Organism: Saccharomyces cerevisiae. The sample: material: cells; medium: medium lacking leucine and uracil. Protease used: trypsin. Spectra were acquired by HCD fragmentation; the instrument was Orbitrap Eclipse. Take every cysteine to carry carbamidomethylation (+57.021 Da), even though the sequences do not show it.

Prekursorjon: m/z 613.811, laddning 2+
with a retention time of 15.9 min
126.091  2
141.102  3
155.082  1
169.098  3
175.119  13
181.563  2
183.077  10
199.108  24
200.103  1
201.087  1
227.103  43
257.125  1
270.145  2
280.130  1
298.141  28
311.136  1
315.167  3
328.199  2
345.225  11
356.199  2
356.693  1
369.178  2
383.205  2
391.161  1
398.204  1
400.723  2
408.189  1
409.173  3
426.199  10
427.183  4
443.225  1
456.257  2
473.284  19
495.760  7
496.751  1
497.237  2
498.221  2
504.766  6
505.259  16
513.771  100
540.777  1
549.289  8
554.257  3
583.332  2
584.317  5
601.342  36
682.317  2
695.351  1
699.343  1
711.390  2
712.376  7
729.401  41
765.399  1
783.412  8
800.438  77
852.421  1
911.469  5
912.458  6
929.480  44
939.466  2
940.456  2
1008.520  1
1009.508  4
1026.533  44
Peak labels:
imm. K(ac)-NH3 126.091
internal AP-CO 141.102
internal AP 169.098
y1 175.119
b2-H2O 183.077
internal PE-CO 199.108
internal AQ 200.103
b2 201.087
internal PE 227.103
internal QQ 257.125
a3 270.145
b3-H2O 280.130
b3 298.141
y2-NH3 328.199
y2 345.225
y5-NH3++ 356.693
internal APEA 369.178
y6++ 400.723
b4-H2O 409.173
internal PEAQ 426.199
b4 427.183
y3-NH3 456.257
y3 473.284
b5 498.221
y8-H2O++ 504.766
y8-NH3++ 505.259
y8++ 513.771
y9-NH3++ 540.777
y9++ 549.289
internal PEAQQ 554.257
y4-H2O 583.332
y4-NH3 584.317
y4 601.342
internal PEAQQQ 682.317
y5-NH3 712.376
y5 729.401
y6-NH3 783.412
y6 800.438
y7-H2O 911.469
y7-NH3 912.458
y7 929.480
y8-H2O 1008.520
y8-NH3 1009.508
y8 1026.533
Matches:
1. [+42.0106]-SAPEAQQQK[+42.0106]R: 99%
Modified residues: acetylation on the N-terminus and acetylation on K9
Molecular formula: C50H83N17O19
Share of listed intensity explained: 94%
Source protein: Small ribosomal subunit protein uS5 (RPS2, P25443)
Location: 2-11
Organism: Saccharomyces cerevisiae